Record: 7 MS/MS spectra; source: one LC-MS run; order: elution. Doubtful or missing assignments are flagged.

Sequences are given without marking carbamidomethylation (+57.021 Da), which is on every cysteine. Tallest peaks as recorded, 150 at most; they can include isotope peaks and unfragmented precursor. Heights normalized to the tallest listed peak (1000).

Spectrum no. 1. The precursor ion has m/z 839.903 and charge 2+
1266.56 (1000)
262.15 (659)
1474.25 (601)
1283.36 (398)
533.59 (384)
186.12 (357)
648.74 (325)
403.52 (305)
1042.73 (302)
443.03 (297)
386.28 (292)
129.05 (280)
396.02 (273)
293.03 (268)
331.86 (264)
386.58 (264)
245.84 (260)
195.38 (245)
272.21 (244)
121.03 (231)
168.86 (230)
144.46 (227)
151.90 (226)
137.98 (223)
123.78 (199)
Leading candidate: GKQVSGEGNTSGTVDSR
Confidence: uncertain
Precursor neutral mass: 1677.791 Da
Labelled peaks: 262.15 y2 +SR | 1266.56 y13 | 186.12 b2 +GK

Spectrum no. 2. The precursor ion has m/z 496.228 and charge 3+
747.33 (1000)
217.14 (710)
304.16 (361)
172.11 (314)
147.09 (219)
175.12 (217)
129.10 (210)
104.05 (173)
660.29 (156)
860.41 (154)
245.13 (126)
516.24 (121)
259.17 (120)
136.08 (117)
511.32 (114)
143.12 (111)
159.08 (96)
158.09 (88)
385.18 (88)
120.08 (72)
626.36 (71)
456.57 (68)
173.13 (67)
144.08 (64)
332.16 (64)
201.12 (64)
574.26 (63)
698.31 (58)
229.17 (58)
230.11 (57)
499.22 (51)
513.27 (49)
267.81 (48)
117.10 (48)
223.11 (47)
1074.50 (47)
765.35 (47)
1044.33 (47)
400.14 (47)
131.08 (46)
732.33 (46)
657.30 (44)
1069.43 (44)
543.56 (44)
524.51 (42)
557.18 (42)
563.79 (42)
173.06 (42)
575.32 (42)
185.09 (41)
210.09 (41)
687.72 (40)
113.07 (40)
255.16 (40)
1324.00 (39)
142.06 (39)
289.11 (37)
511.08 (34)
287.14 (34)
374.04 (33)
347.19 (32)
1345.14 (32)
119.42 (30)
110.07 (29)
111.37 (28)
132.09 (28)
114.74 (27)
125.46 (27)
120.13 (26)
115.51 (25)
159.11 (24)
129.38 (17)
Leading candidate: unknown
Precursor neutral mass: 1485.662 Da
A peptide near this m/z would explain some peaks: MLSGSPDER, charge 2, m/z 496.23; its peaks: 175.12 y1 | 245.13 b2 | 304.16 y2 | 332.16 b3 | 516.24 y4 | 660.29 y6 | 747.33 y7 | 860.41 y8

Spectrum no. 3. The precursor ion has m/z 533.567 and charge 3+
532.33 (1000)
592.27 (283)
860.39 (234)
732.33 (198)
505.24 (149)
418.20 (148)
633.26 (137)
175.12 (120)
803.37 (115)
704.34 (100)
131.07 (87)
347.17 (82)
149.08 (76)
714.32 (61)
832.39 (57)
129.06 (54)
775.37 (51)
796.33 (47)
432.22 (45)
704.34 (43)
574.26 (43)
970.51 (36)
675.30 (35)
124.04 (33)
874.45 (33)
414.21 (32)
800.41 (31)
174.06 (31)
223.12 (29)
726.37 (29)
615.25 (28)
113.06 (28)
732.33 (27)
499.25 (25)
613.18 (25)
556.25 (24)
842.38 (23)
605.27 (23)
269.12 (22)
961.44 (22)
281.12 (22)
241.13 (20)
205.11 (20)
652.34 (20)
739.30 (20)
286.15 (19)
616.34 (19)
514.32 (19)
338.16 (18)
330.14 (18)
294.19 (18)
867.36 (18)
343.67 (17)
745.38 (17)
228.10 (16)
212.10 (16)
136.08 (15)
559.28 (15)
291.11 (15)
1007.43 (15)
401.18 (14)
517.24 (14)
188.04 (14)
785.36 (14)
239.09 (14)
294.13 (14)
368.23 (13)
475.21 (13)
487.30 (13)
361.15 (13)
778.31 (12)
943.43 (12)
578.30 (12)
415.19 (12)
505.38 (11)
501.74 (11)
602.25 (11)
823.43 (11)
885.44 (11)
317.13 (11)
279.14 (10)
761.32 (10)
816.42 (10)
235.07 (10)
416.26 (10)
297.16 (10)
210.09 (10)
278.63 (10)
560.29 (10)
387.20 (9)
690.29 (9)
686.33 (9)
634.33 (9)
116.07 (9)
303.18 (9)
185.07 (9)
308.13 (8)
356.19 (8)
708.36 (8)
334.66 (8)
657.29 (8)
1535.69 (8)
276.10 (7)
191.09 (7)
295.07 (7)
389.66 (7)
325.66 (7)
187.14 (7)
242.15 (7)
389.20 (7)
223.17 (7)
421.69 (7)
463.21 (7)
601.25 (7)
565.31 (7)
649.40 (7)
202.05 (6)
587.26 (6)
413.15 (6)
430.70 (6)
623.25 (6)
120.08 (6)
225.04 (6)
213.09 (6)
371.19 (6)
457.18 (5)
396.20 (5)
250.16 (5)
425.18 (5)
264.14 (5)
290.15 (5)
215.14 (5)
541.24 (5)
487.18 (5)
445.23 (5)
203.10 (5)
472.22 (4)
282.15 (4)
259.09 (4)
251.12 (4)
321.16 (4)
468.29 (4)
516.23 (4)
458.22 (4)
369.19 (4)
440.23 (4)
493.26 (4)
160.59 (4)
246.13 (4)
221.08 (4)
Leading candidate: no peptide assigned
Precursor neutral mass: 1597.679 Da

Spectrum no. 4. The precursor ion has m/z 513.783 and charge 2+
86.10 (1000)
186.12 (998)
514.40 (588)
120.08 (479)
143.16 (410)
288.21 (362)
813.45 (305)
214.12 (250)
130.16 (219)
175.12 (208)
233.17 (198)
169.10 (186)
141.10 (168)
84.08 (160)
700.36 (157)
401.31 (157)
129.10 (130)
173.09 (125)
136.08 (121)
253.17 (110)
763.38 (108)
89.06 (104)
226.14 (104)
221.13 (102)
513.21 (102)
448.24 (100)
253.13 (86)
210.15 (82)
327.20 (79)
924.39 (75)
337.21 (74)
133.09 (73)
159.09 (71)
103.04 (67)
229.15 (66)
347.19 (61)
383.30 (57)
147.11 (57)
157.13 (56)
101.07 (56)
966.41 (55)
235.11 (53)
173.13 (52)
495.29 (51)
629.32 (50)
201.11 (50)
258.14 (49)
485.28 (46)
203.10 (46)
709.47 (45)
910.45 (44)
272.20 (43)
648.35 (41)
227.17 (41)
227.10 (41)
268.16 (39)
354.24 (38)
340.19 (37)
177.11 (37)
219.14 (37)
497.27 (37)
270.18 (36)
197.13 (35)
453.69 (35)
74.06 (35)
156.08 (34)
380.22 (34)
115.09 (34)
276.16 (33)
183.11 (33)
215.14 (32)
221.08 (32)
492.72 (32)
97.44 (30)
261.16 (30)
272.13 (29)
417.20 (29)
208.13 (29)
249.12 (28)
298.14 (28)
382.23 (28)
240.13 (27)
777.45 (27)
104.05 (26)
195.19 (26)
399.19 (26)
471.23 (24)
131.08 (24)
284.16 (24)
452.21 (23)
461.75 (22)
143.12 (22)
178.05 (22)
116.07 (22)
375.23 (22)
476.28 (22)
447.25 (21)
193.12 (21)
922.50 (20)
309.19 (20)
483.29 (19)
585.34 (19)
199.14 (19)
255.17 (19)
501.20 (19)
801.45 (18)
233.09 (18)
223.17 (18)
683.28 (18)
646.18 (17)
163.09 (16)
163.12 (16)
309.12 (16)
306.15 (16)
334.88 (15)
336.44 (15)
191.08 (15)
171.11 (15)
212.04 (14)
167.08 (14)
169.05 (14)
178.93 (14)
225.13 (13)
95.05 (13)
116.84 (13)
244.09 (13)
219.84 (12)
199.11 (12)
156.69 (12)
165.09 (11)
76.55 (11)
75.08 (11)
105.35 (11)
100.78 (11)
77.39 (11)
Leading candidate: NVLADPELR
Confidence: outside chance
Precursor neutral mass: 1025.551 Da
Labelled peaks: 175.12 y1 +R | 629.32 y5 | 700.36 y6 +A | 813.45 y7 +L | 214.12 b2 +NV | 327.20 b3 +L | 497.27 y4-NH3 | 309.19 b3-H2O | 186.12 a2 | 340.19 internal PEL | 86.10 immonium L/I
Probable co-eluting peptide: IFDSITAEK, charge 2, m/z 512.27; its peaks: 147.11 y1 | 261.16 b2 | 276.16 y2 | 347.19 y3 | 448.24 y4 | 648.35 y6 | 763.38 y7 | 910.45 y8

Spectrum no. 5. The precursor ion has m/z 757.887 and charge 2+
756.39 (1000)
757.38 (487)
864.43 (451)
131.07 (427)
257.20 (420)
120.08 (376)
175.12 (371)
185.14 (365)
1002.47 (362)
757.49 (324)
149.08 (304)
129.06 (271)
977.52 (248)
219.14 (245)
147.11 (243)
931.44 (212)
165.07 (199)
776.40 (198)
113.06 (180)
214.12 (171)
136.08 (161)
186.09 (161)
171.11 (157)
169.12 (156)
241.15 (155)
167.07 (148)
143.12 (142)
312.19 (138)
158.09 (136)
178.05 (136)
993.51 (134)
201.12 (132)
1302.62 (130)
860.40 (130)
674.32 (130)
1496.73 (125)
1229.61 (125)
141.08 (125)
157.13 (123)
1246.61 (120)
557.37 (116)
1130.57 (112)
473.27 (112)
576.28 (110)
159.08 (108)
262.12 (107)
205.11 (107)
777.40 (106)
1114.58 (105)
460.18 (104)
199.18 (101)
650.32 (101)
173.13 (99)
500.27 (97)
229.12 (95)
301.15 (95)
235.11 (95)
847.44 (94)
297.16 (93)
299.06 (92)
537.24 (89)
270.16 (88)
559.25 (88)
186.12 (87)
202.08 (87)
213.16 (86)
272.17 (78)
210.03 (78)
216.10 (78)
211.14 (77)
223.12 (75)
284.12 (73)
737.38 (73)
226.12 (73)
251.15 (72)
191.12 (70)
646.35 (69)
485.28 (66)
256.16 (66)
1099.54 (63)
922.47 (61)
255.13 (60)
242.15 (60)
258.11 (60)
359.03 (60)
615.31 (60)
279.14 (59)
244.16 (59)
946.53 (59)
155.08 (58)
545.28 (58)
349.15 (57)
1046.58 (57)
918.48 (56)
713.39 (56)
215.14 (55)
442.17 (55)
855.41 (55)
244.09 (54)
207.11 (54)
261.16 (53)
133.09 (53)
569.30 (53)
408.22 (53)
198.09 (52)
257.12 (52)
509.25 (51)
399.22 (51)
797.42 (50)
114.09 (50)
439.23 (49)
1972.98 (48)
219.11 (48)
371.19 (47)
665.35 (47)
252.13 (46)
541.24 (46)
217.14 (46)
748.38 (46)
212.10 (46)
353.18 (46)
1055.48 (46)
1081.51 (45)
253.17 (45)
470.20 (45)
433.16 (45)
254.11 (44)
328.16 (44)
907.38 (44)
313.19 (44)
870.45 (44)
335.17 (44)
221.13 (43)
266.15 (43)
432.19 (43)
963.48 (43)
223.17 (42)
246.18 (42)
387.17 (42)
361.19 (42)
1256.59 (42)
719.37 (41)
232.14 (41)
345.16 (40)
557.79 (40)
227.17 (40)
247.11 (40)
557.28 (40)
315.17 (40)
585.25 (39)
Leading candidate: LVSNVAAWEQNQR
Confidence: probable
Precursor neutral mass: 1513.759 Da
Labelled peaks: 175.12 y1 +R | 545.28 y4 +QNQ | 674.32 y5 +E | 860.40 y6 +W | 931.44 y7 +A | 1002.47 y8 +A | 1302.62 y11 +SNV | 213.16 b2 +LV | 158.09 y1-NH3

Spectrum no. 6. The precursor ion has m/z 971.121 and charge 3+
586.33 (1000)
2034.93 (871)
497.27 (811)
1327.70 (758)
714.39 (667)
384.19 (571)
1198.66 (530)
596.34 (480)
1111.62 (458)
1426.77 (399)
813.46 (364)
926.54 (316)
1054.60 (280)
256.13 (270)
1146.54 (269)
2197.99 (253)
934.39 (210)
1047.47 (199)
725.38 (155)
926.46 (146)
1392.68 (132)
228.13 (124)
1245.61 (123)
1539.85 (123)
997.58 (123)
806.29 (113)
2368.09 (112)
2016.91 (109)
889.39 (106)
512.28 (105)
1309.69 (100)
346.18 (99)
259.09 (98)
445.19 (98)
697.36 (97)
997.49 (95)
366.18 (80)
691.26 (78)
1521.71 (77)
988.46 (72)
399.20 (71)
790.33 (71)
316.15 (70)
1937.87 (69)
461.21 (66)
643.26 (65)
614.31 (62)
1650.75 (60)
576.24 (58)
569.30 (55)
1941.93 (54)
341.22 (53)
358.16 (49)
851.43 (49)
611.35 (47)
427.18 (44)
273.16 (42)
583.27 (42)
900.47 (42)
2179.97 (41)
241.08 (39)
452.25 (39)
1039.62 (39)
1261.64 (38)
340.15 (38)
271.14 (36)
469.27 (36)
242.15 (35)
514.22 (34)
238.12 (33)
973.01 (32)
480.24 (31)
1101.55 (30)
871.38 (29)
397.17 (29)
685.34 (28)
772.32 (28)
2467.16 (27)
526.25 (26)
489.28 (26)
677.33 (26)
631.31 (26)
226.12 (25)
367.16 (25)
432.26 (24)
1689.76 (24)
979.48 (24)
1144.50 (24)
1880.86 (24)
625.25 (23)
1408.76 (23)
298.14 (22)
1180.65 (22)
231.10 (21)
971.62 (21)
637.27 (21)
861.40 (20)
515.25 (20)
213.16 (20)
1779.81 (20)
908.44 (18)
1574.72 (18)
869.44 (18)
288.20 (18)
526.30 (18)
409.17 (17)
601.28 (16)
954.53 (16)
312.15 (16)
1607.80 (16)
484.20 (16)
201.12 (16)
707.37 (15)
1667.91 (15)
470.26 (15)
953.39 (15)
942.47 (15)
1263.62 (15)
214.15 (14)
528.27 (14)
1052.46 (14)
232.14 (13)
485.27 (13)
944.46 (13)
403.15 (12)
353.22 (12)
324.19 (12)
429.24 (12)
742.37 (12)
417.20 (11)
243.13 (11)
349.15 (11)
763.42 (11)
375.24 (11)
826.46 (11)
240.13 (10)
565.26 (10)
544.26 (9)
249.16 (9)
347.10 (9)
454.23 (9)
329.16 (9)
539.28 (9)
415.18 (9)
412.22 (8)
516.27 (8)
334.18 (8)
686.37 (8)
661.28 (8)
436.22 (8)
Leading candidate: SVEEVGLYPGTEEEFVVIKDDDDNGR
Confidence: secure
Precursor neutral mass: 2910.341 Da
Labelled peaks: 232.14 y2 +GR | 346.18 y3 +N | 461.21 y4 +D | 576.24 y5 +D | 691.26 y6 +D | 806.29 y7 +D | 934.39 y8 +K | 1047.47 y9 +I | 1146.54 y10 +V | 1245.61 y11 +V | 1392.68 y12 +F | 1521.71 y13 +E | 1650.75 y14 +E | 1779.81 y15 +E | 1880.86 y16 +T | 1937.87 y17 +G | 2034.93 y18 +P | 2197.99 y19 +Y | 2368.09 y21 +GL | 2467.16 y22 +V | 316.15 b3 +SVE | 445.19 b4 +E | 544.26 b5 +V | 601.28 b6 +G | 329.16 y3-NH3 | 565.26 y10-NH3^2 | 2016.91 y18-H2O | 2179.97 y19-H2O | 298.14 b3-H2O | 427.18 b4-H2O | 526.25 b5-H2O | 583.27 b6-H2O | 417.20 a4 | 516.27 a5 | 238.12 internal PGT-H2O | 256.13 internal PGT | 334.18 internal GLY | 358.16 internal VEE | 415.18 internal EEVG | 514.22 internal PGTEE | 643.26 internal PGTEEE

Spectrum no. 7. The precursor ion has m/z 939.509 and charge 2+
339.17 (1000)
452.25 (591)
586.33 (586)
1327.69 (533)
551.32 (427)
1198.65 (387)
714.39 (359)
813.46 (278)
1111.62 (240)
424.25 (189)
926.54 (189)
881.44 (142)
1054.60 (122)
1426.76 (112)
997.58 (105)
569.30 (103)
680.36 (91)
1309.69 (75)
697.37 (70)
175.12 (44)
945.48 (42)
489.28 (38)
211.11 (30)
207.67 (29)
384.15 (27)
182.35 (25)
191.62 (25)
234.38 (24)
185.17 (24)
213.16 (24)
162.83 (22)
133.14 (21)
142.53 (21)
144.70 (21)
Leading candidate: no peptide assigned
Precursor neutral mass: 1877.003 Da

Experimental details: The study examines the role of acylamino acid-releasing enzymes (AARE), proteases acting on oxidized proteins, in plant ageing in the moss Physcomitrella and in Arabidopsis. Proteomics here covers immunoprecipitations of Citrine-tagged PpAARE isoforms from Physcomitrella protonema to identify the tagged protein and its interaction partners, including other AARE isoforms. Protonema extracts; anti-GFP (GFP-Trap) immunoprecipitation of Citrine-tagged AARE; SDS-PAGE band excision or on-bead trypsin digestion, C18 StageTips; nanoLC-MS/MS on Orbitrap Q Exactive Plus; Mascot and MaxQuant label-free quantification. Sample details: organism: Physcomitrella patens. Protease: trypsin.